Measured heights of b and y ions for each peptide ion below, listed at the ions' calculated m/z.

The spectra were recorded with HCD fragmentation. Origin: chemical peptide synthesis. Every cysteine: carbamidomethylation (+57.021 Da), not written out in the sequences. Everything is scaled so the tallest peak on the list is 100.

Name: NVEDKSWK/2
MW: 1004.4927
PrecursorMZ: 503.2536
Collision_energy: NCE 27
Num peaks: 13
147.113 10 y(1)
214.119 31 b(2)
333.192 5 y(2)
343.161 5 b(3)
396.698 5 y(6)²⁺
420.224 7 y(3)
446.232 17 y(7)²⁺
458.188 5 b(4)
548.319 12 y(4)
663.346 14 y(5)
792.389 100 y(6)
859.394 5 b(7)
891.457 5 y(7)

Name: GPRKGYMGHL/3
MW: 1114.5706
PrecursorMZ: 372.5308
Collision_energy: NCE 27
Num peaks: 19
132.102 26 y(1)
220.142 6 b(4)²⁺
248.653 9 b(5)²⁺
269.161 12 y(2)
310.647 4 y(5)²⁺
326.182 16 y(3)
330.185 9 b(6)²⁺
424.216 16 b(8)²⁺
439.278 9 b(4)
457.223 29 y(4)
481.255 6 y(8)²⁺
492.745 100 b(9)²⁺
496.299 9 b(5)
529.782 4 y(9)²⁺
620.286 6 y(5)
659.362 3 b(6)
677.308 7 y(6)
790.403 4 b(7)
847.424 9 b(8)

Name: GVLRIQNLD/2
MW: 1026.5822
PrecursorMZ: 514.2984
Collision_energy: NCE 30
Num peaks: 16
134.045 7 y(1)
157.097 10 b(2)
247.129 15 y(2)
270.181 2 b(3)
334.216 6 b(6)²⁺
361.172 4 y(3)
391.238 22 b(7)²⁺
426.282 13 b(4)
447.780 8 b(8)²⁺
489.230 1 y(4)
539.366 9 b(5)
667.425 36 b(6)
758.416 7 y(6)
781.468 100 b(7)
871.500 16 y(7)
894.552 5 b(8)

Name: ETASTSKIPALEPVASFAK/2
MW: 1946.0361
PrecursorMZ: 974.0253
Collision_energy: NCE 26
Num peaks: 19
147.113 2 y(1)
218.150 2 y(2)
365.218 2 y(3)
452.250 4 y(4)
523.287 2 y(5)
577.246 4 b(6)
705.341 14 b(7)
719.409 18 y(7)
818.425 70 b(8)
823.462 3 y(16)²⁺
848.451 4 y(8)
858.980 5 y(17)²⁺
961.535 1 y(9)
1099.599 4 b(11)
1129.625 100 y(11)
1228.642 10 b(12)
1242.709 20 y(12)
1370.804 3 y(13)
1457.836 2 y(14)

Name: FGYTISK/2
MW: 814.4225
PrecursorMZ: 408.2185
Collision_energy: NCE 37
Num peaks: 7
147.113 28 y(1)
205.097 14 b(2)
234.145 100 y(2)
347.229 28 y(3)
448.277 22 y(4)
611.340 7 y(5)
668.361 18 y(6)